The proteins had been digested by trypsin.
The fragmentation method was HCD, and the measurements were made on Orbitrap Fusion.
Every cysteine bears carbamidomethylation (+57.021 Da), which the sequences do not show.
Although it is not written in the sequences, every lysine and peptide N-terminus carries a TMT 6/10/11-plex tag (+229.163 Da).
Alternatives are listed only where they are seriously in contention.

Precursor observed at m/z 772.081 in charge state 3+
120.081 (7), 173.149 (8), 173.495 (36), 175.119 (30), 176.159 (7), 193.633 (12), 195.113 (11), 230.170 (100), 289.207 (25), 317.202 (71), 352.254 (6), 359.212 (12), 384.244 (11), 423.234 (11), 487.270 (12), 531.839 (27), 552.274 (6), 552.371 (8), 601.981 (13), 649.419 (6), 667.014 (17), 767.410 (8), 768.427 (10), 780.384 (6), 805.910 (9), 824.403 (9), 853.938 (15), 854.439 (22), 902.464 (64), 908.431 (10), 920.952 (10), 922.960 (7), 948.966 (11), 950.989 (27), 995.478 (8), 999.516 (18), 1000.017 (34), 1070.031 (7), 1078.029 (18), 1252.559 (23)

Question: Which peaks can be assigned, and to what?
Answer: {"120.08": "imm(F)", "175.12": "y1", "195.11": "internal PP", "230.17": "whole tag", "289.21": "a1", "317.20": "b1", "423.23": "y3", "531.84": "b6(2+)", "552.27": "y4", "552.37": "internal PPK", "601.98": "y14(3+)", "649.42": "internal PPPK", "780.38": "y6", "853.94": "y13(2+)", "854.44": "y13(2+) 13C", "902.46": "y14(2+)", "950.99": "y15(2+)", "995.48": "y9", "999.52": "y16(2+)", "1000.02": "y16(2+) 13C", "1252.56": "y11"}

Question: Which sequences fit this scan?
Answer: SPPPPKPCSGAVEETFR
Confidence: 99%